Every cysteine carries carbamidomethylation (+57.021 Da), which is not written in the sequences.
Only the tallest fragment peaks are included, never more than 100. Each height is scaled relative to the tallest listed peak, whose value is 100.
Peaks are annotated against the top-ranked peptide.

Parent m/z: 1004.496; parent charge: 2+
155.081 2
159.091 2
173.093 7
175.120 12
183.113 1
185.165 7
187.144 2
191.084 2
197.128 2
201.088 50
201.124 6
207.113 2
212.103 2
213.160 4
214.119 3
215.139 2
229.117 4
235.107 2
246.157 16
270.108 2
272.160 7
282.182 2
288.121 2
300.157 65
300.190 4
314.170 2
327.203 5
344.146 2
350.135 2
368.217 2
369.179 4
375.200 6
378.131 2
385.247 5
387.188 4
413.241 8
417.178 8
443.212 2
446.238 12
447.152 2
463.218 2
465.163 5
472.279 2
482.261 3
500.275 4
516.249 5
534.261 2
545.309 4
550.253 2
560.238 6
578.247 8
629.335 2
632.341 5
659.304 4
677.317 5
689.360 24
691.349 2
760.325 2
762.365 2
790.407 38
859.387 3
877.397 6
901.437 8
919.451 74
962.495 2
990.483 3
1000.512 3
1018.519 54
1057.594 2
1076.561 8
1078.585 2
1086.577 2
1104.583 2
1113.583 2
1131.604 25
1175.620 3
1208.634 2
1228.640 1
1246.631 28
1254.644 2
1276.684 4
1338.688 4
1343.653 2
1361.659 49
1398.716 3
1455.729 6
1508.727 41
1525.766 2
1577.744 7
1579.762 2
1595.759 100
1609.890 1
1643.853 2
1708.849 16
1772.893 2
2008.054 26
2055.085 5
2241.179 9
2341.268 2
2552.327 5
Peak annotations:
1595.759  y(15)
919.451  y(9)
300.157  b(3)
1018.519  y(10)
201.088  b(2)
1361.659  y(13)
1508.727  y(14)
790.407  y(8)
1246.631  y(12)
1131.604  y(11)
689.360  y(7)
246.157  y(2)
1708.849  y(16)
446.238  y(4)
175.120  y(1)
901.437  y(9)-H2O
413.241  b(4)
185.165  internal VI-CO
1577.744  y(15)-H2O
272.160  a(3)
173.093  a(2)
201.124  internal IS
375.200  y(3)
877.397  b(8)
385.247  a(4)
632.341  y(6)
465.163  internal SFDD
500.275  b(5)
229.117  internal EV
213.160  internal VI
387.188  internal VETG
545.309  y(5)
300.190  internal VIS
859.387  b(8)-H2O
990.483  b(9)
1000.512  y(10)-H2O
482.261  b(5)-H2O
463.218  internal ISFD
378.131  internal FDD
235.107  internal SF
282.182  internal VIS-H2O
629.335  b(6)-H2O
288.121  internal ETG
443.212  internal DDLV
270.108  internal ETG-H2O
344.146  internal DDL
350.135  internal SFD
762.365  b(7)
472.279  a(5)
1343.653  y(13)-H2O
1113.583  y(11)-H2O
207.113  internal SF-CO
183.113  internal IS-H2O
Peptide call: AEVISFDDLVETGSVAEAR
Confidence in the match: 99%
Mods: none | Formula: C86H138N22O33 | Monoisotopic mass: 2006.9797 Da | Share of listed intensity explained: 81% | Bonds covered: 17 of 18 | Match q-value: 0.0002 | Source protein: Ribosome-binding ATPase YchF (ychF, A0ABY3YZZ4) | Organism: Streptomyces rimosus

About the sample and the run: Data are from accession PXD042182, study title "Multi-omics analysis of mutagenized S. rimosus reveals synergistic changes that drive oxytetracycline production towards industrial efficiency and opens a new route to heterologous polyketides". Sample: Streptomyces rimosus subsp. rimosus. Sample conditions: material: cells. The enzyme used for digestion was trypsin. Note that the instrument was Q Exactive HF. The software merged each recognised isotope cluster into one peak at charge 1.